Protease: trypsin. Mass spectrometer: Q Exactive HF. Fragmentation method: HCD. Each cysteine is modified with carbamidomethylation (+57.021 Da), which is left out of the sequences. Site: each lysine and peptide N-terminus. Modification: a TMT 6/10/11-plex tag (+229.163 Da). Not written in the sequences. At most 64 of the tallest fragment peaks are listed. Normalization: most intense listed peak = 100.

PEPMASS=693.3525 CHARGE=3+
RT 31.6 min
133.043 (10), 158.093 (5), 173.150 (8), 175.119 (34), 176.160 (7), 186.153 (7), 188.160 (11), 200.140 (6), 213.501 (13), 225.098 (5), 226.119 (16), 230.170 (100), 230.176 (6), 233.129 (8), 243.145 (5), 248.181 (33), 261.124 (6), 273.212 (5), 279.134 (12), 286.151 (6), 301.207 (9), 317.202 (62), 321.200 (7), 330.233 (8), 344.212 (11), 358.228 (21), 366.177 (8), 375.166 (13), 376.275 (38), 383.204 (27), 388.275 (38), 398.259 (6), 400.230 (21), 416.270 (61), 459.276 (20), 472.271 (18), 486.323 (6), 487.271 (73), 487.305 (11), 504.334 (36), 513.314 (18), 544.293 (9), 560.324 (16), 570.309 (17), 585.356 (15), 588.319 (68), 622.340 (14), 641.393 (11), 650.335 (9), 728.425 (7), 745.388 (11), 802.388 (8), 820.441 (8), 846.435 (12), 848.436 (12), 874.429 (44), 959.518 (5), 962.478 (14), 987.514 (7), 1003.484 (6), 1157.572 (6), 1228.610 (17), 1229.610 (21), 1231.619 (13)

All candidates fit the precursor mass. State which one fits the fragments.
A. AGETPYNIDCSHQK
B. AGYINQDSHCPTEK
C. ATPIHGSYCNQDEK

Choose A, AGETPYNIDCSHQK. Matched b and y ions: 12 for A, 3 for B and 2 for C.

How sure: 0.99
Fragment ions: imm(C(cam)) (133.043), cleaved tag (230.170), a1 (273.212), b1 (301.207), y3++ (321.200), a2 (330.233), b2 (358.228), internal-PYN (375.166), y1 (376.275), a3 (459.276), y2-H2O (486.323), b3 (487.271), y2-NH3 (487.305), y2 (504.334), a4 (560.324), b4-H2O (570.309), b4 (588.319), y3 (641.393), y4 (728.425), a6 (820.441), b6 (848.436), b7 (962.478), y6 (1003.484)